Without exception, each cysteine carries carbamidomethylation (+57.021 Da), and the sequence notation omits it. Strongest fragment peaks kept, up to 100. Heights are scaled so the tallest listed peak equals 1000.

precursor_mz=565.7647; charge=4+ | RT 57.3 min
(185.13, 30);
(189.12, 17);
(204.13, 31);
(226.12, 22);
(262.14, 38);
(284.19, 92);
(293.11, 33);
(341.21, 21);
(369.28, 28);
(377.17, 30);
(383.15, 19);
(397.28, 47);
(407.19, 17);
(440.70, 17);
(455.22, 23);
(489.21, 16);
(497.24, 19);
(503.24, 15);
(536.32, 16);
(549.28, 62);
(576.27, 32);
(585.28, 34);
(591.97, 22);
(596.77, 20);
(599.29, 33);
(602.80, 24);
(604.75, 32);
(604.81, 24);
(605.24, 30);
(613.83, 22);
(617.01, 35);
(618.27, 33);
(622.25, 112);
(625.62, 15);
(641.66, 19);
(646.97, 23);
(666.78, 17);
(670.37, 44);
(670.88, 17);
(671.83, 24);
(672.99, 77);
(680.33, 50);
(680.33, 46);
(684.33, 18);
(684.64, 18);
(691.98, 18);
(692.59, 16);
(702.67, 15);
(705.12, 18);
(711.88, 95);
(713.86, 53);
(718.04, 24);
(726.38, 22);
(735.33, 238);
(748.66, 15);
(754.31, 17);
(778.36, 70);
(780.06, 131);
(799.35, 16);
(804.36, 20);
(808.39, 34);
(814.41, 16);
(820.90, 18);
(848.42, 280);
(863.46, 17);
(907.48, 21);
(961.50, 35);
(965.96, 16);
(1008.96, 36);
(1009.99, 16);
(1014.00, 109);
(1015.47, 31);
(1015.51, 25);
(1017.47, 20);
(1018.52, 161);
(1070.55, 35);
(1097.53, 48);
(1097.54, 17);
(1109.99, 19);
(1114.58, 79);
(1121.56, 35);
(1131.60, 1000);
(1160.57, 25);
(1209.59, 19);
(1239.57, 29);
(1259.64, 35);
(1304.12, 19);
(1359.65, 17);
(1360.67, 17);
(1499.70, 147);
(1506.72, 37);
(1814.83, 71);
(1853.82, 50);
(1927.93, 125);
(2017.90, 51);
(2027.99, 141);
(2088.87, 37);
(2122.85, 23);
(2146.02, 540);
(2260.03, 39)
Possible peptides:
1. DKYDTMFYVDDAHGEGVLGK [90%]
Molecular formula: C100H146N24O34S | Theoretical neutral mass: 2259.0154 Da | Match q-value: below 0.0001 | Neutral mass: 2259.030 Da | Order not shown by the fragments: D1-K2, D4-M6, Y8-V9, D10-K20
Identified fragments: b2-H2O+ 226.12, b3+ 407.19, y13-NH3++ 671.83, y13++ 680.33, b6+ 754.31, y18++ 1008.96, y11+ 1097.53, y13+ 1359.65, y14+ 1506.72, y17+ 1853.82, precursor+ 2260.03
Likely co-fragmented peptide: LGIIINMDDK [z=2] - y2+ 262.14, b3+ 284.19, b4+ 397.28, y6+ 735.33, y7+ 848.42, y8+ 961.50, y9+ 1018.52

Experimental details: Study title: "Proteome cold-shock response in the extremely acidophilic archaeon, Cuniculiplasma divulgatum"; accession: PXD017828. Organism of origin: Cuniculiplasma divulgatum. Digestion enzyme: trypsin.